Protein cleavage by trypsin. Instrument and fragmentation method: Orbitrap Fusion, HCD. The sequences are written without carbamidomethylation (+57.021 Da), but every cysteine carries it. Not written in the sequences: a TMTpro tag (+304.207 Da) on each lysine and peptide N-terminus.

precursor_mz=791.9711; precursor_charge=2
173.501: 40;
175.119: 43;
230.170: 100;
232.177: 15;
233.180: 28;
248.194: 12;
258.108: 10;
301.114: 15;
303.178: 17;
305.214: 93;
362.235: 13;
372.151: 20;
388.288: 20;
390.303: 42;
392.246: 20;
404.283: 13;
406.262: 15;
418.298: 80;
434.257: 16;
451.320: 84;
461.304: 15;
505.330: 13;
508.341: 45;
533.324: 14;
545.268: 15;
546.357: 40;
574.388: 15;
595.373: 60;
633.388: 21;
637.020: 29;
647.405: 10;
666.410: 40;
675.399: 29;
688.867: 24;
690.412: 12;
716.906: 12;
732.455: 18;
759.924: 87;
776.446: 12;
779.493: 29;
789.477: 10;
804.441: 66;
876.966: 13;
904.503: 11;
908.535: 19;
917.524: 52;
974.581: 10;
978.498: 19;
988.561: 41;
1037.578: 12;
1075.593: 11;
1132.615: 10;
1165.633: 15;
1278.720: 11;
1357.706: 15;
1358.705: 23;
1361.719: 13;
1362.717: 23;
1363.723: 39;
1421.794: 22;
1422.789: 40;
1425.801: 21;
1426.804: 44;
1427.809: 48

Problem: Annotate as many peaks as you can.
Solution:
451.32 → y1
508.34 → y2
595.37 → y3
666.41 → y4
779.49 → y5
908.54 → y6
1037.58 → y7
1165.63 → y8
418.30 → b1
546.36 → b2
675.40 → b3
804.44 → b4
917.52 → b5
988.56 → b6
1075.59 → b7
1132.62 → b8
390.30 → a1
647.41 → a3
776.45 → a4
305.21 → whole tag

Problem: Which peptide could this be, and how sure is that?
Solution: LQEELASGK
Assignment confidence: 99%

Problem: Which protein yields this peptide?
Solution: Pre-mRNA-splicing factor SLU7 (Slu7, Q80ZG5), residues 200 to 208.

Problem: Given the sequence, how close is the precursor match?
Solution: Expected m/z 791.9684; deviation +3.4 ppm.

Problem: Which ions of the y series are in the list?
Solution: y1, y2, y3, y4, y5, y6, y7 and y8.

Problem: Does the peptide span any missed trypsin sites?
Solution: No missed cleavages.